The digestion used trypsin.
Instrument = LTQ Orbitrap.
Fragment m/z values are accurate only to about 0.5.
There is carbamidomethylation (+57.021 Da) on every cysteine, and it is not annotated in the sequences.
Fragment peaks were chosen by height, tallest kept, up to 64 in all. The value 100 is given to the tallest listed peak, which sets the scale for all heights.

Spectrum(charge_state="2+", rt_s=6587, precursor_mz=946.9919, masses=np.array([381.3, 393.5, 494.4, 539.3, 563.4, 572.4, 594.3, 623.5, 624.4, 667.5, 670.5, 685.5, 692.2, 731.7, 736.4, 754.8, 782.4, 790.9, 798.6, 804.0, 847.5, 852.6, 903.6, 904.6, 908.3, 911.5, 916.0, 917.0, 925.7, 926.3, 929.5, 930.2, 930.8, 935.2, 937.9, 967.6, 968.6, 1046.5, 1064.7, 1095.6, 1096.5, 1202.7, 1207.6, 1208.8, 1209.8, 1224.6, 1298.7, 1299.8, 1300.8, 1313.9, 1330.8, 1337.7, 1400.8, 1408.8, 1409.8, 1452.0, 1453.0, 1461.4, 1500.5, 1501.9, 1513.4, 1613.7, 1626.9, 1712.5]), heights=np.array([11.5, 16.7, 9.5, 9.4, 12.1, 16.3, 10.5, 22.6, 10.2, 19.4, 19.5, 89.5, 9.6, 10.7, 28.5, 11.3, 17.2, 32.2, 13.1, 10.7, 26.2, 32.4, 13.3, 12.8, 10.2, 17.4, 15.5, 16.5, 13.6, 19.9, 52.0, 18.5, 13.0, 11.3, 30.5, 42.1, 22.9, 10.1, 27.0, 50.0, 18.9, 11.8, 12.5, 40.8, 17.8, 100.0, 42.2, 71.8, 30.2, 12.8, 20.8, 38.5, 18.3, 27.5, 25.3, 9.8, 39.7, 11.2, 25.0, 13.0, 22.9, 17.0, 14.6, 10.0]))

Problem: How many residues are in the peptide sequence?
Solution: 16 amino acid residues.

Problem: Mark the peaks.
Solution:
mz,ion
393.5,y3
563.4,y5
852.6,y7
967.6,y8
1095.6,y9
1208.8,y10
1337.7,y11
1408.8,y12
685.5,b6
798.6,b7
1330.8,b11
1613.7,b14
667.5,b6-H2O
937.9,precursor-H2O^2+
968.6,y8 13C
1096.5,y9 13C
1209.8,y10 13C
1409.8,y12 13C

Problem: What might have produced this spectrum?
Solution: EELIAELQDCEGLIVR[Label:13C(6)] (99%)

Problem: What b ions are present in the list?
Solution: b6, b7, b11 and b14.

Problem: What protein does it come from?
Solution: D-3-phosphoglycerate dehydrogenase (Phgdh, Q61753), residues 39 to 54.

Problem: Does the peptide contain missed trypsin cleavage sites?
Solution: Count: 0.

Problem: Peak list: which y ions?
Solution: y3, y5, y7, y8, y9, y10, y11 and y12.